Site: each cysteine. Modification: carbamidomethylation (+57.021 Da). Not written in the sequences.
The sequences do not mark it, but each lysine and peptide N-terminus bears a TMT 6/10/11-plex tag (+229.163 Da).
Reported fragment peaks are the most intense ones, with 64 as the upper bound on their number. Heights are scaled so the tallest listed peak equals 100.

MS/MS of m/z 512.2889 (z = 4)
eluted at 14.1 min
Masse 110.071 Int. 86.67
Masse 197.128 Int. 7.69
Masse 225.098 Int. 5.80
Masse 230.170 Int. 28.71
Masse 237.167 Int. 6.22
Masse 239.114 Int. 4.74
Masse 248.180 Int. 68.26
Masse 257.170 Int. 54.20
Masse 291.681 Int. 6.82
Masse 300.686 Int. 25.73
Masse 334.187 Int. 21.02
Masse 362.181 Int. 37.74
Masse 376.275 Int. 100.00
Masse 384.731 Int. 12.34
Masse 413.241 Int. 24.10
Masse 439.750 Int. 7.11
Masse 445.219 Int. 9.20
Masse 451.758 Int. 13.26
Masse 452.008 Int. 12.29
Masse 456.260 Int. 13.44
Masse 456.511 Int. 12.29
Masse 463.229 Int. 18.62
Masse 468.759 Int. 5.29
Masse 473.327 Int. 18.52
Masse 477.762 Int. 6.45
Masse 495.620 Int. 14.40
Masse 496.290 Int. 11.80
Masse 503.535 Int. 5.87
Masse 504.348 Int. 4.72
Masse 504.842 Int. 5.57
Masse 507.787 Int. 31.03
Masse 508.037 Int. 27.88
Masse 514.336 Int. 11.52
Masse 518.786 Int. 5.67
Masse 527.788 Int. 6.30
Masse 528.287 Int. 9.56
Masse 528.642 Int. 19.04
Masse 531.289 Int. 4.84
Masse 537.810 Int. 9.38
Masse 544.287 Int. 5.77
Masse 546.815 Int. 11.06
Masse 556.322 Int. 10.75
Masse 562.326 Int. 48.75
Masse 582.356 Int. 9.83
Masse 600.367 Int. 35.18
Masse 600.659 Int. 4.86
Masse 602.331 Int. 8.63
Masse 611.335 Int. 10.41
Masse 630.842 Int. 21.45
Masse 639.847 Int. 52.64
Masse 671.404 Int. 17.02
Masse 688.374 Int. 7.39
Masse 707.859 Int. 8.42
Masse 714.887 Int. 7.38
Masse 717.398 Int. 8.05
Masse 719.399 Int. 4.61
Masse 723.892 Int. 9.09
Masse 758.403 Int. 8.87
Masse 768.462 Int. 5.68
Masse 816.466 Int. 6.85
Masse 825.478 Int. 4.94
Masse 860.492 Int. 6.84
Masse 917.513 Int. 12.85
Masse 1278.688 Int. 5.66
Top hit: Q[-17.0265]LHTVSLTEGPASHK
Certainty: 0.65
Close rivals: something unlisted, 0.35
Matched peaks:
110.071,imm(H)
225.098,SH internal
230.170,tag ion
239.114,HT internal
257.170,y2++
291.681,y3-H2O++
300.686,y3++
376.275,y1
384.731,y5++
413.241,y6++
439.750,b6++
468.759,y7-H2O++
477.762,y7++
496.290,b7++
507.787,precursor-H2O++++
508.037,precursor-NH3++++
528.287,y8++
537.810,b8-H2O++
546.815,b8++
582.356,y3-H2O
600.367,y3
602.331,b9-H2O++
611.335,b9++
630.842,b10-H2O++
639.847,b10++
671.404,y4
688.374,b11++
714.887,b12-H2O++
719.399,y12-H2O++
723.892,b12++
758.403,b13-H2O++
768.462,y5
825.478,y6
1278.688,b10

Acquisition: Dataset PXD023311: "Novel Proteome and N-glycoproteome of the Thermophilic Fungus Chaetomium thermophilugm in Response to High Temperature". Organism: Thermochaetoides thermophila. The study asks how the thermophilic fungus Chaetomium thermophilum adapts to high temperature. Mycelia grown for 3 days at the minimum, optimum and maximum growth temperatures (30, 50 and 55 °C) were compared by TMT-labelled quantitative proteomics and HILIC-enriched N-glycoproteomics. The sample: strain: CGMCC 3.17990; material: mycelium; medium: CCM medium; time: 3 days growth; temperature: 30, 50 and 55 °C mixed in one TMT set; fraction: 10. Protease for the digest: trypsin. Recorded with HCD fragmentation (instrument: Q Exactive Plus).